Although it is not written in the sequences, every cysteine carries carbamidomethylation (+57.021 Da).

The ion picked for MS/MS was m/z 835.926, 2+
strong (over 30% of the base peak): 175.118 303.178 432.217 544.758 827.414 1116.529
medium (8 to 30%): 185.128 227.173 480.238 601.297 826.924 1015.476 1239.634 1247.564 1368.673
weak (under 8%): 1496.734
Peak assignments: y1 at 175.118, y3 at 303.178, y4 at 432.217, y8++ at 480.238, y9++ at 544.758, b2 at 185.128, b11 at 1239.634, b12 at 1368.673, b14 at 1496.734, prec-H2O++ at 826.924, prec-NH3++ at 827.414
Peptide matches:
#1 ALLGLDENRQEEGAR [0.90]
Elemental formula: C68H115N23O26
Backbone bonds with an ion: 6 of 14
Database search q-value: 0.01
Measured neutral mass: 1669.837 Da
Residues the ladder does not order: A1-L2, L3-D6, N8-E11, G13-A14
Looks chimeric with: LLAQMTGQQTPEEAR, charge 2, m/z 836.92; its peaks: b2 at 227.173, y5 at 601.297, y9 at 1015.476, y10 at 1116.529, y11 at 1247.564

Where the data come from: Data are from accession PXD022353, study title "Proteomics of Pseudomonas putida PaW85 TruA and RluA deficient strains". Sampled organism(s): Pseudomonas putida KT2440. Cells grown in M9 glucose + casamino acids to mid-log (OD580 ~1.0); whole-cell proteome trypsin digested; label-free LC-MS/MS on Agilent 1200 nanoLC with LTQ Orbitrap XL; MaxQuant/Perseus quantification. Experimental condition: strain: PaW85 (KT2440 isogenic); material: whole cells; genotype: wild type; medium: M9 glucose + casamino acids; time: mid-log phase. The proteins were cleaved with trypsin. Acquired on LTQ Orbitrap XL.